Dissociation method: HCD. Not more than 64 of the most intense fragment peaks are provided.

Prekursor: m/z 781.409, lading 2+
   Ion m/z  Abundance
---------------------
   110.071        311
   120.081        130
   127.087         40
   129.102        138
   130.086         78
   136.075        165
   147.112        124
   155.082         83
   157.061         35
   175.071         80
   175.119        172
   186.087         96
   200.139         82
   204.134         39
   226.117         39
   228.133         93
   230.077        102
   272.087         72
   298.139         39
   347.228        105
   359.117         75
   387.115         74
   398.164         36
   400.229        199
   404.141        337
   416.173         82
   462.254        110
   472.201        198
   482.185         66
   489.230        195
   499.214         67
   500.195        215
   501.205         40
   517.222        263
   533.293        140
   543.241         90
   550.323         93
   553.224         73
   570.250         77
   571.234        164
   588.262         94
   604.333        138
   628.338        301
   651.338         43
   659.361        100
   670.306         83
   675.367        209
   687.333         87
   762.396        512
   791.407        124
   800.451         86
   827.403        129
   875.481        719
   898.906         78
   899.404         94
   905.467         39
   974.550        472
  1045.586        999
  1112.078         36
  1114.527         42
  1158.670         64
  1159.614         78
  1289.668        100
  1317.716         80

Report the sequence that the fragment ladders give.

The precursor has m/z 781.409 and charge 2+, which gives a neutral mass of 1560.803 Da.

y series, C-terminal end first, starting from the mass of water plus a proton (19.018):
y1 147.112: +128.094 = K
y3 347.228: +200.116 = maybe L/I + S, or T + V; order not shown
y4 462.254: +115.026 = D
y5 533.293: +71.039 = A
y6 604.333: +71.040 = A
y7 675.367: +71.034 = A
y8 762.396: +87.029 = S
y9 875.481: +113.085 = L/I
y10 974.550: +99.069 = V
y11 1045.586: +71.036 = A
y12 1158.670: +113.084 = L/I
MH+ exceeds the last y ion by 403.14, corresponding to a gap, left open

b series, read from the N-terminus, beginning at a proton (1.007):
b2 175.071: +174.064 = tentatively S + S
b4 404.141: +229.070 = maybe D + N; order not shown
b5 517.222: +113.081 = L/I
b6 588.262: +71.040 = A
b7 687.333: +99.071 = V

Putting the steps together: [174.064 Da][229.070 Da]LAVLSAAAD[200.116 Da]K. This is not a full sequence. L is written for L/I.

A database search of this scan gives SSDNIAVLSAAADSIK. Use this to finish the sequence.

Gap 174.064 -> SS (174.064)
Gap 229.070 -> DN (229.070)
Gap 200.116 -> SI (200.116)
The peptide's calculated mass is 1560.800 Da.

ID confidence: almost certain
Annotation: y(11) 1045.586 | y(9) 875.481 | y(8) 762.396 | y(10) 974.550 | b(4) 404.141 | b(5) 517.222 | b(5)-NH3 500.195 | y(7) 675.367 | a(5) 489.230 | b(6)-NH3 571.234 | y(5) 533.293 | y(1)-H2O 129.102 | y(6) 604.333 | y(1) 147.112 | y(4) 462.254 | y(3) 347.228 | int DN 230.077 | b(6) 588.262 | int NI 228.133 | b(7) 687.333 | b(7)-NH3 670.306 | int NI-CO 200.139 | b(2) 175.071 | y(1)-NH3 130.086 | b(6)-H2O 570.250 | b(4)-NH3 387.115 | b(3)-H2O 272.087 | b(5)-H2O 499.214 | y(12) 1158.670 | b(2)-H2O 157.061